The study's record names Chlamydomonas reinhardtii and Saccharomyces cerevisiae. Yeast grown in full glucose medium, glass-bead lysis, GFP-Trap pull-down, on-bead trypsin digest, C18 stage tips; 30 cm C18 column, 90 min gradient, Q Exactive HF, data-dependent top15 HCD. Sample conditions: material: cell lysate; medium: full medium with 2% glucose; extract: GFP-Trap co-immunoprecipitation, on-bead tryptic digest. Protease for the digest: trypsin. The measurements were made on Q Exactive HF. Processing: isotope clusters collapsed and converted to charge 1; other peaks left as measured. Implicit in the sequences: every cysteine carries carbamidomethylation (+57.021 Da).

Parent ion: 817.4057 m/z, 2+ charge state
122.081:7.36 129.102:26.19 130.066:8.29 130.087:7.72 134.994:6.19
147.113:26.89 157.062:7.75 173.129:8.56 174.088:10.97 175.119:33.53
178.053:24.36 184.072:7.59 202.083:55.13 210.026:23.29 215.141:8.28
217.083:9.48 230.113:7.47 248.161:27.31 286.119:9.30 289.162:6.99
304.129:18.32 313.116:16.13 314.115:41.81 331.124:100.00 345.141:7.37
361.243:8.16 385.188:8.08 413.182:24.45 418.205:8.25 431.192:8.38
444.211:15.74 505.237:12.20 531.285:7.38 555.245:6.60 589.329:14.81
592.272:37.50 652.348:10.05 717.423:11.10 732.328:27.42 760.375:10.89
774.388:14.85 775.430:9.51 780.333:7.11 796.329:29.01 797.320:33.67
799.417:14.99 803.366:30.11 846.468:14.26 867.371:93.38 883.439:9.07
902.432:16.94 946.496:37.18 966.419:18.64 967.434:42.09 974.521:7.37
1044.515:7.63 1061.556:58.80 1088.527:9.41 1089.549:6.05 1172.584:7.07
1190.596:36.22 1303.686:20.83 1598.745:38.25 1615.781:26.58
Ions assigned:
147.113,y1 +K
248.161,y2 +T
361.243,y3 +L
589.329,y5 +NN
717.423,y6 +K
846.468,y7 +E
974.521,y8 +Q
1061.556,y9 +S
531.285,y9++
1190.596,y10 +E
1303.686,y11 +L
652.348,y11++
760.375,y13++ +SE
202.083,b2 +NS
331.124,b3 +E
444.211,b4 +L
129.102,y1-H2O
130.087,y1-NH3
1044.515,y9-NH3
1172.584,y10-H2O
184.072,b2-H2O
313.116,b3-H2O
555.245,b5-H2O
174.088,a2
345.141,int(ESQ)
Possible sequences:
1) NSELESQEKNNLTK: 0.99
PTMs: none
Explained intensity: 40%
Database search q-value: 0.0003
Protein match: Valine/tyrosine/tryptophan amino-acid permease 1 (TAT1, P38085)
Position in protein: 79-92
Taxon: Saccharomyces cerevisiae